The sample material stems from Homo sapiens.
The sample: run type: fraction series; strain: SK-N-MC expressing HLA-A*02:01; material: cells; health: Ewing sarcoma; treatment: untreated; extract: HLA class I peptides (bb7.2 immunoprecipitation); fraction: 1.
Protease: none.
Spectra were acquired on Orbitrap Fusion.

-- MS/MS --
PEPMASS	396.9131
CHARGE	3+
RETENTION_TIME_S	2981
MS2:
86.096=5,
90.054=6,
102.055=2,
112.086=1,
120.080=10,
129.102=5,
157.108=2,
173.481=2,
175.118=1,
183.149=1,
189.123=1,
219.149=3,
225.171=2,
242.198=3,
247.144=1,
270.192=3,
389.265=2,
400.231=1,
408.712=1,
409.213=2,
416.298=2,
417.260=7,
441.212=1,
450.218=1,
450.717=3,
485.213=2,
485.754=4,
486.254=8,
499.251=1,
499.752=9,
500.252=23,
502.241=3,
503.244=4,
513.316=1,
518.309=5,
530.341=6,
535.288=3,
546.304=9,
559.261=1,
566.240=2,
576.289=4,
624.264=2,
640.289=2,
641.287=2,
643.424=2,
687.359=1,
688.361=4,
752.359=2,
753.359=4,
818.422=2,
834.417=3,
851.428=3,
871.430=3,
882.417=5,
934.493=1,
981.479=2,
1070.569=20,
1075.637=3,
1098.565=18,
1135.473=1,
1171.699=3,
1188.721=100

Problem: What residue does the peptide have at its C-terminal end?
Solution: Residue: leucine or isoleucine (L/I).

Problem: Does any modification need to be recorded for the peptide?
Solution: No, none to report.

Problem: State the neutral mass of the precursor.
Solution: The expression (m/z − 1.00728) × 3 evaluates to 1187.717 Da.

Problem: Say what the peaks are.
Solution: y3 at 416.298, y4 at 530.341, y5 at 643.424, b2 at 270.192, b3 at 417.260, b4 at 546.304, y4-NH3 at 513.316, b3-NH3 at 400.231, a2 at 242.198, a3 at 389.265, a4 at 518.309, precursor at 1188.721, immonium L/I at 86.096, immonium E at 102.055, immonium R-NH3 at 112.086, immonium F at 120.080

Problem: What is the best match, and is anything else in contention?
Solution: RIFELNKRL
Confidence: 0.99